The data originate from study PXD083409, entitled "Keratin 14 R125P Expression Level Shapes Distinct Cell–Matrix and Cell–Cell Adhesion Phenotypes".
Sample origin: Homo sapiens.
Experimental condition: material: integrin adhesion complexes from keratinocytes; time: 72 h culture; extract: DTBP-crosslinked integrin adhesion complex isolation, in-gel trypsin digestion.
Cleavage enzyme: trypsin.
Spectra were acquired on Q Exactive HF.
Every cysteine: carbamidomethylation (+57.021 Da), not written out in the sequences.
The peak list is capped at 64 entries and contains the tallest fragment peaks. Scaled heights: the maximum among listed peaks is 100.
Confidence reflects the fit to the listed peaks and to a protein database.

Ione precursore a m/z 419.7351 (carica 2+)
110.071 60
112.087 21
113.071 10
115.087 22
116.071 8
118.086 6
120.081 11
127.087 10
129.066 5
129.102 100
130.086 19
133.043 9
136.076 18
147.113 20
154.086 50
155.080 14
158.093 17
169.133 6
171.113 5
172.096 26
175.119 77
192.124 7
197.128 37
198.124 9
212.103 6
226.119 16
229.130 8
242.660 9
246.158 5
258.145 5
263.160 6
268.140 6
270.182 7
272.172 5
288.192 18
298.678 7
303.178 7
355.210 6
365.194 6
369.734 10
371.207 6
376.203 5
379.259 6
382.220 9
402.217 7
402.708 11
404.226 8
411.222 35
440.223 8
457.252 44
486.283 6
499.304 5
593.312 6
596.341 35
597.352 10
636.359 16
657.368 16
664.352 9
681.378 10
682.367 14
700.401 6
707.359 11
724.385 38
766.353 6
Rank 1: RQPGPQR, medium or PAGPGRGAR, very low
More than one peptide fits the precursor and some of the fragments.
What each peak is, assuming the first:
110.071 60 ?
112.087 21 imm. R-NH3
113.071 10 ?
115.087 22 ?
116.071 8 ?
118.086 6 ?
120.081 11 ?
127.087 10 ?
129.066 5 ?
129.102 100 ?
130.086 19 ?
133.043 9 ?
136.076 18 ?
147.113 20 ?
154.086 50 ?
155.080 14 ?
158.093 17 y1-NH3
169.133 6 ?
171.113 5 ?
172.096 26 ?
175.119 77 y1
192.124 7 ?
197.128 37 ?
198.124 9 ?
212.103 6 ?
226.119 16 ?
229.130 8 y4²⁺
242.660 9 ?
246.158 5 ?
258.145 5 ?
263.160 6 ?
268.140 6 b2-NH3
270.182 7 ?
272.172 5 ?
288.192 18 ?
298.678 7 ?
303.178 7 y2
355.210 6 ?
365.194 6 b3-NH3
369.734 10 ?
371.207 6 ?
376.203 5 ?
379.259 6 ?
382.220 9 b3
402.217 7 ?
402.708 11 ?
404.226 8 ?
411.222 35 precursor-NH3²⁺
440.223 8 y4-NH3
457.252 44 y4
486.283 6 ?
499.304 5 ?
593.312 6 ?
596.341 35 ?
597.352 10 ?
636.359 16 a6
657.368 16 ?
664.352 9 b6
681.378 10 ?
682.367 14 y6
700.401 6 ?
707.359 11 ?
724.385 38 ?
766.353 6 ?